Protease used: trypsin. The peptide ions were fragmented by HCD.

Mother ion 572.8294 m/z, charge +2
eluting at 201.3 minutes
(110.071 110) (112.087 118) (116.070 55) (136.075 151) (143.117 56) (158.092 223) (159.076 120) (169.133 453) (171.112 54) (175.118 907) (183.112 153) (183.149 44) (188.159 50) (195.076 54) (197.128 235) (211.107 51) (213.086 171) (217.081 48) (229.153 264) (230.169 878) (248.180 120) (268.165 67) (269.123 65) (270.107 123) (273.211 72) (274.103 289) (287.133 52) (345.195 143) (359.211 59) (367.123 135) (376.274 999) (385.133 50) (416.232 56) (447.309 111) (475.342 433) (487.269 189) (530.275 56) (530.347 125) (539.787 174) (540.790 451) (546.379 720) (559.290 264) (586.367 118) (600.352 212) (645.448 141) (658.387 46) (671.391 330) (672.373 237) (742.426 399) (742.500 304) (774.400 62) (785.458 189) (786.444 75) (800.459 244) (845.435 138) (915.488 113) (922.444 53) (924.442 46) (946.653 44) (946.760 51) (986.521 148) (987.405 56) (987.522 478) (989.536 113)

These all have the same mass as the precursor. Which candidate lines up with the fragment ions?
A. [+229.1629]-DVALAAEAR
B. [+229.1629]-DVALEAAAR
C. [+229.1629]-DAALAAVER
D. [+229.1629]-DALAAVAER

Answer: C

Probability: 0.99
Annotated peaks: {"immonium R-NH3": 112.087, "y1-NH3": 158.092, "y1": 175.118, "whole tag": 230.169, "y2-NH3": 287.133, "b1": 345.195, "b2": 416.232, "b3": 487.269, "b4": 600.352, "y6": 658.387, "b5": 671.391, "b6": 742.426, "y8": 800.459}